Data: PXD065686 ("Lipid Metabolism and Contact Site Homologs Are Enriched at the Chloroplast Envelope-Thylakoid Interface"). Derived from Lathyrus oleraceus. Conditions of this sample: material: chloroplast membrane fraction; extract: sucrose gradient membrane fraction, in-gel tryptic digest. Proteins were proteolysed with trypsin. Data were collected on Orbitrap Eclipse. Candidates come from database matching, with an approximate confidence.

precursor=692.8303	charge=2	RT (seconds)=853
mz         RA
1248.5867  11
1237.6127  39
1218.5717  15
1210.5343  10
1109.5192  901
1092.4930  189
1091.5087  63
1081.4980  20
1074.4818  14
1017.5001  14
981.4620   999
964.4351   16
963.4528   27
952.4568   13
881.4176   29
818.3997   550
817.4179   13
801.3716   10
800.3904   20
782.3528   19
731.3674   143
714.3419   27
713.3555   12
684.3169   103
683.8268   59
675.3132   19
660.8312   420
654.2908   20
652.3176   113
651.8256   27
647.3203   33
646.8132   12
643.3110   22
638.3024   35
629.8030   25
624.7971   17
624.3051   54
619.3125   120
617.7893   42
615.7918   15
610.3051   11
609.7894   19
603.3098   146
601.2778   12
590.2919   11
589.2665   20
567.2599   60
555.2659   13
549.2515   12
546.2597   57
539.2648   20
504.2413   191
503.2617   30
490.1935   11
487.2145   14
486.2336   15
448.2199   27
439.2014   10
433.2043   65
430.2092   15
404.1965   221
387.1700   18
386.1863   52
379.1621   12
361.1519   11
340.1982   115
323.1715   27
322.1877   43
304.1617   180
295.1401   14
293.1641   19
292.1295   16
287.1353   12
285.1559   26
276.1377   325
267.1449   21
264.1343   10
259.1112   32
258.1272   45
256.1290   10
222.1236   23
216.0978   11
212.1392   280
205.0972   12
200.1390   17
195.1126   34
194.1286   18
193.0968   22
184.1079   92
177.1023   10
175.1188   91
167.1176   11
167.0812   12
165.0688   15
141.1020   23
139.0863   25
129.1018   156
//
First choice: M[Oxidation]KQYSQVAEER
ID confidence: 99%
Formula: C57H93N17O21S; Mass error: +0.6 ppm; Matched intensity: 83%; Bond coverage: 10 of 10; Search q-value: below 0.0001; Neutral mass: 1383.646 Da; Residues whose order the peaks leave open: none
Peak identities: y(1) = 175.1188; b(2)-CH4SO = 212.1392; internal SQ = 216.0978; b(2)-H2O = 258.1272; b(2)-NH3 = 259.1112; internal QY-CO = 264.1343; b(2) = 276.1377; y(2)-NH3 = 287.1353; internal QY = 292.1295; y(2) = 304.1617; b(3)-CH4SO = 340.1982; internal QYS-H2O = 361.1519; internal QYS = 379.1621; b(3)-H2O = 386.1863; b(3)-NH3 = 387.1700; b(3) = 404.1965; y(3) = 433.2043; y(4)-H2O = 486.2336; y(4)-NH3 = 487.2145; b(4)-CH4SO = 503.2617; y(4) = 504.2413; a(4) = 539.2648; y(9)-H2O^2 = 546.2597; b(4)-H2O = 549.2515; y(9)^2 = 555.2659; b(4) = 567.2599; b(5)-CH4SO = 590.2919; y(5) = 603.3098; y(10)-H2O^2 = 610.3051; y(10)^2 = 619.3125; b(5) = 654.2908; prec-CH4SO^2 = 660.8312; prec-H2O^2 = 683.8268; prec-NH3^2 = 684.3169; y(6)-H2O = 713.3555; y(6)-NH3 = 714.3419; y(6) = 731.3674; b(6) = 782.3528; y(7)-H2O = 800.3904; y(7)-NH3 = 801.3716; b(7)-CH4SO = 817.4179; y(7) = 818.3997; b(7) = 881.4176; b(8) = 952.4568; y(8)-H2O = 963.4528; y(8)-NH3 = 964.4351; y(8) = 981.4620; b(9)-CH4SO = 1017.5001; b(9) = 1081.4980; y(9)-H2O = 1091.5087; y(9)-NH3 = 1092.4930; y(9) = 1109.5192; b(10) = 1210.5343; y(10) = 1237.6127